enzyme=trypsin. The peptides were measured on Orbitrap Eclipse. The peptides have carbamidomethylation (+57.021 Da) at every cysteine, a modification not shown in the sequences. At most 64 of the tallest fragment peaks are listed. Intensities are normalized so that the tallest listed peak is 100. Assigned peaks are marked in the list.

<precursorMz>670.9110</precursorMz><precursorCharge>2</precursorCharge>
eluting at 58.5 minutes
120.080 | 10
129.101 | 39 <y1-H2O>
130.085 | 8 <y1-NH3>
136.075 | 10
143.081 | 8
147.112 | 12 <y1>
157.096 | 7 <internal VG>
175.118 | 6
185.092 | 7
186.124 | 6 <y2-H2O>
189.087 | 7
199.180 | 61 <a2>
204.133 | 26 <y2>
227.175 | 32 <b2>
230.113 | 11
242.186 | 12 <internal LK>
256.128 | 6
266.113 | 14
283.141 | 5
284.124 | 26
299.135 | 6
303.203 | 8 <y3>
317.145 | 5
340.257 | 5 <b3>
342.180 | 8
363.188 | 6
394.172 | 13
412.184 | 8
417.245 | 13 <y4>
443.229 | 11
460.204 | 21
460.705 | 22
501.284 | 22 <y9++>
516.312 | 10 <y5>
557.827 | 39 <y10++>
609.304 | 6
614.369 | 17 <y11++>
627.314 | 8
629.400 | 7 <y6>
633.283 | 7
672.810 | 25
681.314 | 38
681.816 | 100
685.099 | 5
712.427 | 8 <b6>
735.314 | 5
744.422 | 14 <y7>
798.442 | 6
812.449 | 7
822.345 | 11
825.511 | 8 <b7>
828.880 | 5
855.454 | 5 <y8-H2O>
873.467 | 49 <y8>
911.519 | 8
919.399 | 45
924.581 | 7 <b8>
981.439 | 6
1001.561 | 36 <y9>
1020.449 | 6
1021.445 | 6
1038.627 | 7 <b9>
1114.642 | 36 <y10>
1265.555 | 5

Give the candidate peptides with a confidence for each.
IILKEDIVNVGK
Estimated probability: 0.99

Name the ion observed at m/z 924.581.
The peak at m/z 924.581 belongs to b8, i.e. the first 8 residues (IILKEDIV), charge 1+.